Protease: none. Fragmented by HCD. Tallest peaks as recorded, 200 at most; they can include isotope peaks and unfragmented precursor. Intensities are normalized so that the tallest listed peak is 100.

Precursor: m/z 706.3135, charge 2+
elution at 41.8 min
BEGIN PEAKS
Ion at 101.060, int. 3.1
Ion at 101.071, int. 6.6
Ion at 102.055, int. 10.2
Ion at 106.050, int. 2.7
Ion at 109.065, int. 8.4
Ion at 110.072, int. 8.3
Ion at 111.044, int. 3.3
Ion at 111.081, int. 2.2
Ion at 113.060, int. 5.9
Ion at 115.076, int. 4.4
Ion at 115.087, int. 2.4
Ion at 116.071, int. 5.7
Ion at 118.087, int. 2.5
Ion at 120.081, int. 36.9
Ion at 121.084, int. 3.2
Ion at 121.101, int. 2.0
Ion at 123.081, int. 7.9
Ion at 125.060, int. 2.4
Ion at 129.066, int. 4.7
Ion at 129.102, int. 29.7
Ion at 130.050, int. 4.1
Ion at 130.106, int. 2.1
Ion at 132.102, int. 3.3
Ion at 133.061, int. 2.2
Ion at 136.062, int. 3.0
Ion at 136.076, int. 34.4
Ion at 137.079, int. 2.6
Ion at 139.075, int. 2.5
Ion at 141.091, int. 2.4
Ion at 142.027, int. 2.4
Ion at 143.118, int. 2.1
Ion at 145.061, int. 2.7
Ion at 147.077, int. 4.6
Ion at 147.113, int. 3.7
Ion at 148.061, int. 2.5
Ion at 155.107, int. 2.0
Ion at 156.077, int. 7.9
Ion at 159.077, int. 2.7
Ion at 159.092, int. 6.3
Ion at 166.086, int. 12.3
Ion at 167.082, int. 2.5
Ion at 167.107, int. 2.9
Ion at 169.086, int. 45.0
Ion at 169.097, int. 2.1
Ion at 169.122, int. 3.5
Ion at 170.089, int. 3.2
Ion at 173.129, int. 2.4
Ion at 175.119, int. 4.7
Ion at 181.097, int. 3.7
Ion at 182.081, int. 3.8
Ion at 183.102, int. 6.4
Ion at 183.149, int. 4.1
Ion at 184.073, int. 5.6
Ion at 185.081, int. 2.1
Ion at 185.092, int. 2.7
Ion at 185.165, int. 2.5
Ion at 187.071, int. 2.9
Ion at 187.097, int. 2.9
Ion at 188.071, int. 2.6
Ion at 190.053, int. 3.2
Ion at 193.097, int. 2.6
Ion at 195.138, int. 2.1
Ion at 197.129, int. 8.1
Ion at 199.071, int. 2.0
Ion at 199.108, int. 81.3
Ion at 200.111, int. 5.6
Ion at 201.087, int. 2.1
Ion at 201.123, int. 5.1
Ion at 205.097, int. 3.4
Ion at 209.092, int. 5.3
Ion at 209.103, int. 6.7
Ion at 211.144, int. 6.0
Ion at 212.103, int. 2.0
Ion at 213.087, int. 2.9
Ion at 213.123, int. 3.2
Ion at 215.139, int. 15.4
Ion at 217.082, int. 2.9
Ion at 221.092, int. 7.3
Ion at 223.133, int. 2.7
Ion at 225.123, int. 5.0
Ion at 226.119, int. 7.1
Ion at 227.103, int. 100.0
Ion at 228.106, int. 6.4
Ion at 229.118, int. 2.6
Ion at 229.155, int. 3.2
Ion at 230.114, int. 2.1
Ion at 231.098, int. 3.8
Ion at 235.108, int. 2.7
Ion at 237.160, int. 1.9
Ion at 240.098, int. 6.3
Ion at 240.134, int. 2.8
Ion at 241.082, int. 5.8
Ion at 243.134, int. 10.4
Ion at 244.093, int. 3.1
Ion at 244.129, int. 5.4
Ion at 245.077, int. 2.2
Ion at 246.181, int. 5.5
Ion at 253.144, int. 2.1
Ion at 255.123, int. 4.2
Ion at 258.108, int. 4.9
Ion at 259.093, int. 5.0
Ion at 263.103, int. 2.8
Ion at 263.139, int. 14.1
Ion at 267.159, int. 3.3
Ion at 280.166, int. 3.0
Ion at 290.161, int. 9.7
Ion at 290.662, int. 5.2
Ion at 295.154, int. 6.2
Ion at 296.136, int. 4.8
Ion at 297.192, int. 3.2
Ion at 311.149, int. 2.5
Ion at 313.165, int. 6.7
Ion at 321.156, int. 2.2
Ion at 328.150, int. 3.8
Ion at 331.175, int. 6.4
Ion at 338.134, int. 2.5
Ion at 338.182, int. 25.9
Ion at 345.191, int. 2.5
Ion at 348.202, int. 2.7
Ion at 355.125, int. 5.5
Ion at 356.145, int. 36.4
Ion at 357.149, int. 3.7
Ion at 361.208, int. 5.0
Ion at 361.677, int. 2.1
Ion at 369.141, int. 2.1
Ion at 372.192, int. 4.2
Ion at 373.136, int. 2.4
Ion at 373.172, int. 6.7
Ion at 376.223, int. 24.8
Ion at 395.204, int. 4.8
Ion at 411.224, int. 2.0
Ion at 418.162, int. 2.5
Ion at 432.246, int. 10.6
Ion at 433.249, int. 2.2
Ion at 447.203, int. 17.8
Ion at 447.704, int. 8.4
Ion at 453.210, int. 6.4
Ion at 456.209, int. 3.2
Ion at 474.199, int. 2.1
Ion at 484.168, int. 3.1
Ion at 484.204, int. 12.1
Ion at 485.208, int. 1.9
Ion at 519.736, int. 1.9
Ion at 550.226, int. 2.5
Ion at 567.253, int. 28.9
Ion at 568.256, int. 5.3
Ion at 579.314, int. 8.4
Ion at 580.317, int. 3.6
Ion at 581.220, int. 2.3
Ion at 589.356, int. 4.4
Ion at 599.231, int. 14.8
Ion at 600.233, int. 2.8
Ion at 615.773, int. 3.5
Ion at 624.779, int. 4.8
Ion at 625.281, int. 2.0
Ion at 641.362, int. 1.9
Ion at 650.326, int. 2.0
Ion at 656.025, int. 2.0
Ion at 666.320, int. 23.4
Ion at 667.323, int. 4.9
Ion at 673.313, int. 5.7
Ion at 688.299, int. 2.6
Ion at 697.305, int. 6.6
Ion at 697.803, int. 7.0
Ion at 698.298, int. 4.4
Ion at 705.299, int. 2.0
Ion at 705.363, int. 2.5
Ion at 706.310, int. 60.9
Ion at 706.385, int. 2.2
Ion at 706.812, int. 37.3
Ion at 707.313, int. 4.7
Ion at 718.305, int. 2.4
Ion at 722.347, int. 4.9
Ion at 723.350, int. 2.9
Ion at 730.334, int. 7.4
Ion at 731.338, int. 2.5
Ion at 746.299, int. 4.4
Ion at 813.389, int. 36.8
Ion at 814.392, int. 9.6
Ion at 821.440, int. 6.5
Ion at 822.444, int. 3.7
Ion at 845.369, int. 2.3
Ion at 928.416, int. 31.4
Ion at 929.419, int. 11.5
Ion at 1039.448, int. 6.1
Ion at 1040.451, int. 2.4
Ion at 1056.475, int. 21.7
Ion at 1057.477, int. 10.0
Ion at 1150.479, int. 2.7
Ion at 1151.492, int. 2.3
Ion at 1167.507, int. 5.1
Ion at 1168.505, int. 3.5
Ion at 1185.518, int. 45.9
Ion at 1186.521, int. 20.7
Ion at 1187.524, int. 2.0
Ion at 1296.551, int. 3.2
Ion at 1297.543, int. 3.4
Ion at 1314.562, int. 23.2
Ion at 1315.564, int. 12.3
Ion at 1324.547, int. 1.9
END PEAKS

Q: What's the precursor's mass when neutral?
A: That works out to 1410.612 Da: (m/z − 1.00728) × 2.

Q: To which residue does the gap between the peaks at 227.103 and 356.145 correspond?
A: gap=129.042; residue=glutamate (E); residue mass=129.043

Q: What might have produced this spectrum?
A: PEEQDFVNDRY
Match probability: 0.99

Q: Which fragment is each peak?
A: immonium Q = 101.071 | immonium E = 102.055 | immonium F = 120.081 | immonium F isotope = 121.084 | immonium Y = 136.076 | immonium Y isotope = 137.079 | y1 = 182.081 | a2 = 199.108 | a2 isotope = 200.111 | b2-H2O = 209.092 | b2 = 227.103 | b2 isotope = 228.106 | EQ-CO internal = 230.114 | EE-CO internal = 231.098 | DF-CO internal = 235.108 | EQ-H2O internal = 240.098 | EE-H2O internal = 241.082 | QD internal = 244.093 | EQ internal = 258.108 | EE internal = 259.093 | DF internal = 263.103 | y2-NH3 = 321.156 | a3 = 328.150 | b3-H2O = 338.134 | y2 = 338.182 | EQD-H2O internal = 355.125 | b3 = 356.145 | b3 isotope = 357.149 | EQD internal = 373.136 | y3 = 453.210 | a4 = 456.209 | b4 = 484.204 | b4 isotope = 485.208 | y8-H2O^2+ = 519.736 | y4-NH3 = 550.226 | y4 = 567.253 | y4 isotope = 568.256 | b5-H2O = 581.220 | b5 = 599.231 | b5 isotope = 600.233 | b10^2+ = 615.773 | y5 = 666.320 | y5 isotope = 667.323 | precursor-H2O^2+ = 697.305 | precursor-NH3^2+ = 697.803 | precursor-NH3^2+ isotope = 698.298 | precursor^2+ = 706.310 | precursor^2+ isotope = 706.812 | precursor^2+ 2nd isotope = 707.313 | a6 = 718.305 | b6 = 746.299 | y6 = 813.389 | y6 isotope = 814.392 | b7 = 845.369 | y7 = 928.416 | y7 isotope = 929.419 | y8-NH3 = 1039.448 | y8-NH3 isotope = 1040.451 | y8 = 1056.475 | y8 isotope = 1057.477 | y9-H2O = 1167.507 | y9-H2O isotope = 1168.505 | y9 = 1185.518 | y9 isotope = 1186.521 | y9 2nd isotope = 1187.524 | y10-H2O = 1296.551 | y10-NH3 = 1297.543 | y10 = 1314.562 | y10 isotope = 1315.564

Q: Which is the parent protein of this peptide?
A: Brevican core protein (Bcan, Q61361), residues 705 to 715.

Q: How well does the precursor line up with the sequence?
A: Calc. m/z 706.3099, error +5.1 ppm.

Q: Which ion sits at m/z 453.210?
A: The m/z 453.210 peak is y3, meaning the last 3 residues (DRY), charge 1+.

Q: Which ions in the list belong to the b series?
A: b2, b3, b4, b5, b6, b7 and b10.